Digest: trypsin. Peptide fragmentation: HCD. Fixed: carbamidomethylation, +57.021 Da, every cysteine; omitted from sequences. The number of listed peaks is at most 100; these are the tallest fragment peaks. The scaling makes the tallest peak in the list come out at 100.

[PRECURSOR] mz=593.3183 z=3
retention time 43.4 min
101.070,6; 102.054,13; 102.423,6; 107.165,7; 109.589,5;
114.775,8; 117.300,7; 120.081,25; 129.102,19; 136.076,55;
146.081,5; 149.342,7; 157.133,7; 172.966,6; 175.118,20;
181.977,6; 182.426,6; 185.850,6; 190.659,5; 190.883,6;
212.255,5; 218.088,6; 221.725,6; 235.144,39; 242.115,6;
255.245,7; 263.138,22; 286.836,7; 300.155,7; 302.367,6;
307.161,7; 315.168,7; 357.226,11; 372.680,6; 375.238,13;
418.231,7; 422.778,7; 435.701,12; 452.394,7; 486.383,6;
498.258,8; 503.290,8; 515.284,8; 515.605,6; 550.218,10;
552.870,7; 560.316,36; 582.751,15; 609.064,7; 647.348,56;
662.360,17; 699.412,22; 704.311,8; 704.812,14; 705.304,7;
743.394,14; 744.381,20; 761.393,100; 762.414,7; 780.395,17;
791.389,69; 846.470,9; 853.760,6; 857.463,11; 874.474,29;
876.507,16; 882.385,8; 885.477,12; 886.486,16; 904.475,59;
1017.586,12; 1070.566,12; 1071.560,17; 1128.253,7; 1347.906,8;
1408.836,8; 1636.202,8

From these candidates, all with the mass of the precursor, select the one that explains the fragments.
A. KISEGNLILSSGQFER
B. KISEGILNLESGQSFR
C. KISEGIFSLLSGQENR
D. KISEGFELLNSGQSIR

Choose D, KISEGFELLNSGQSIR.

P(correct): 99%
Peaks accounted for: 761.393 [y(7)]; 791.389 [b(7)]; 904.475 [b(8)]; 647.348 [y(6)]; 560.316 [y(5)]; 874.474 [y(8)]; 120.081 [F immonium]; 175.118 [y(1)]; 662.360 [b(6)]; 743.394 [y(7)-18]; 102.054 [E immonium]; 375.238 [y(3)]; 357.226 [y(3)-18]; 857.463 [y(8)-17]; 498.258 [b(5)-17]; 515.284 [b(5)]; 503.290 [y(4)]; 315.168 [y(6)-18^2]; 372.680 [y(7)-17^2]; 101.070 [Q immonium]